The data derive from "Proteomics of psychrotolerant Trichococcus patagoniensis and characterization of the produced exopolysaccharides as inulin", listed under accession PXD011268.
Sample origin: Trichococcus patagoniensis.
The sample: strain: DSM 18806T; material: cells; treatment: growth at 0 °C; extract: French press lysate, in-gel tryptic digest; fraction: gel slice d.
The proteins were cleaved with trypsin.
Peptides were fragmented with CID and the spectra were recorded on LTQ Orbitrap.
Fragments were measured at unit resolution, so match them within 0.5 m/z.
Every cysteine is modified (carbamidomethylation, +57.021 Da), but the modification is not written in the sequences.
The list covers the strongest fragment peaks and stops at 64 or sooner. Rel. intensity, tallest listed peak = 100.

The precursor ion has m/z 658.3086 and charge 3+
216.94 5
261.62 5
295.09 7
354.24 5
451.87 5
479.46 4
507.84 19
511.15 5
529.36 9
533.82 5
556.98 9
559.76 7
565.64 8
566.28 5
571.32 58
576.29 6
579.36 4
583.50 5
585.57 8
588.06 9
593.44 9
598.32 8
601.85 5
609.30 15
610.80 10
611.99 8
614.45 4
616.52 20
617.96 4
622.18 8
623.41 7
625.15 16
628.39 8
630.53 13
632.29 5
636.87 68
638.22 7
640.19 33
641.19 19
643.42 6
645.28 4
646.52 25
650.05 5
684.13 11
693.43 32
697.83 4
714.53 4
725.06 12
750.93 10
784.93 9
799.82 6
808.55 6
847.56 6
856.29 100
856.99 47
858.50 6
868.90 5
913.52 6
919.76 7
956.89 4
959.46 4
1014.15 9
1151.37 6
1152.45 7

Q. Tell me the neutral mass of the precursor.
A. 1971.904 Da, i.e. (m/z − 1.00728) × 3.

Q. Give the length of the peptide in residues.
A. Residues: 19.

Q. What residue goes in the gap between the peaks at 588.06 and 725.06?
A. A gap of 137.00 fits histidine (H), residue mass 137.06.

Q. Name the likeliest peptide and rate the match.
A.
- M(+15.99)NPNDHPHGGGEGKSPIGR 99%

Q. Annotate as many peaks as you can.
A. y11^2+ (507.84), y5 (529.36), b11-H2O^2+ or b11-NH3^2+ (556.98), b11^2+ (565.64), y17^3+ (571.32), y12^2+ (576.29), b5 (588.06), y18^3+ (609.30), y13^2+ (625.15), b12^2+ (630.53), y6-NH3 (640.19), y14-H2O^2+ (684.13), y14^2+ (693.43), b6 (725.06), y15^2+ (750.93), y17^2+ (856.29), y18^2+ (913.52), y11 (1014.15), y12 (1151.37)

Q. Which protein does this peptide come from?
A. Large ribosomal subunit protein uL2 (rplB, A0A2T5IPC1), residues 225 to 243.